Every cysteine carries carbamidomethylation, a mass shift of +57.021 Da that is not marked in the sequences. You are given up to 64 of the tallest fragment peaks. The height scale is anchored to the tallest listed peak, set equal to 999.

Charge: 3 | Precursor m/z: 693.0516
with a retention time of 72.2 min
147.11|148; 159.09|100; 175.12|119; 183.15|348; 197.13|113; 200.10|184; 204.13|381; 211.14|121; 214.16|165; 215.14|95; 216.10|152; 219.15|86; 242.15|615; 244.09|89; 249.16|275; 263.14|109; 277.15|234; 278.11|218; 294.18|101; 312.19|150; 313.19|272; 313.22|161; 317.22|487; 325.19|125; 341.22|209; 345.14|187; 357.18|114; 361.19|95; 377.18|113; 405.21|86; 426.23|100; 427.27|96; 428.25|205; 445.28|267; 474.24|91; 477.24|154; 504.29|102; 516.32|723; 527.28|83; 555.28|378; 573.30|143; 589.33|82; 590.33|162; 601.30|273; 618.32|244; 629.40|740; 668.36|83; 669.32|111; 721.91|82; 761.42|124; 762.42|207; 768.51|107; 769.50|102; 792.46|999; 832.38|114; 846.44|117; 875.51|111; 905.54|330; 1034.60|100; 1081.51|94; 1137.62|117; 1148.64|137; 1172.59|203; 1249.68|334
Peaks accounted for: [(147.11, "y1"), (183.15, "internal-PI-CO"), (197.13, "internal-IT-H2O"), (200.10, "internal-AQ"), (204.13, "y2"), (211.14, "internal-PI"), (214.16, "a3"), (215.14, "internal-IT"), (216.10, "internal-TN"), (242.15, "b3"), (244.09, "internal-NE"), (249.16, "internal-LY-CO"), (263.14, "internal-VY"), (277.15, "internal-LY"), (278.11, "internal-YN"), (294.18, "internal-PIT-H2O"), (312.19, "internal-PIT"), (313.19, "internal-LAQ"), (313.22, "a4"), (317.22, "y3"), (325.19, "internal-NPI"), (341.22, "b4"), (345.14, "internal-TNE"), (357.18, "internal-NEL"), (377.18, "internal-VYN"), (427.27, "y4-H2O"), (428.25, "y4-NH3"), (445.28, "y4"), (474.24, "internal-VYNP"), (504.29, "b5"), (516.32, "y5"), (555.28, "internal-PITNE"), (590.33, "a6"), (601.30, "b6-NH3"), (618.32, "b6"), (629.40, "y6"), (668.36, "internal-PITNEL"), (721.91, "y13-NH3++"), (792.46, "y7"), (905.54, "y8"), (1034.60, "y9"), (1148.64, "y10"), (1172.59, "b11"), (1249.68, "y11")]
Proposed sequence: AGIVYNPITNELYLAQLGK [confident, 99%]
Precursor error: +3.6 ppm
Bond coverage: 15 of 18
Precursor neutral mass: 2076.133 Da

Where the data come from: Peptides were generated by digestion with trypsin. These are HCD spectra.